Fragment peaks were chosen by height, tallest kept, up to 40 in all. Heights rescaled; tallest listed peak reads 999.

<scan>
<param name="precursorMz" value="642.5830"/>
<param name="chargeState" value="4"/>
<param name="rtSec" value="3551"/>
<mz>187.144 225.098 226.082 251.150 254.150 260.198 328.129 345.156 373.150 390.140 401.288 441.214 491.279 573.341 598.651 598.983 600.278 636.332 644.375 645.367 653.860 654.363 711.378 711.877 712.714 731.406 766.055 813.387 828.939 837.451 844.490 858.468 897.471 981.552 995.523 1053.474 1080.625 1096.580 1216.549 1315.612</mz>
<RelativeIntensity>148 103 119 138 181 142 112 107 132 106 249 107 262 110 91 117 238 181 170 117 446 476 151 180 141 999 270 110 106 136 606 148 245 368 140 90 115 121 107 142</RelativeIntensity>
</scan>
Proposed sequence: GTIC[Carbamidomethyl]TQIHENLGYVHLSAGDLLR
Assignment confidence: 0.99
Could also be: -
Elemental formula: C111H179N33O35S; Matched intensity: 52%; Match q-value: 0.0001; Stretches of unproven order: G1-I3, T5-I7, E9-Y13, G19-D20, L21-R23
Explained peaks: 251.150 internal IH | 254.150 b3-H2O | 401.288 y3 | 491.279 y9^2 | 573.341 y5 | 598.651 y16^3 | 598.983 y16^3 M+1 | 644.375 y6 | 712.714 y19^3 | 731.406 y7 | 766.055 y20^3 | 828.939 y15^2 | 844.490 y8 | 897.471 y16^2 | 981.552 y9 | 1080.625 y10

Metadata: Apparently 1 µg total protein injected on a Q Exactive with a 12 cm column at room temperature; acetic acid may have been used in extraction. For digestion, trypsin was used. Fragmentation | HCD.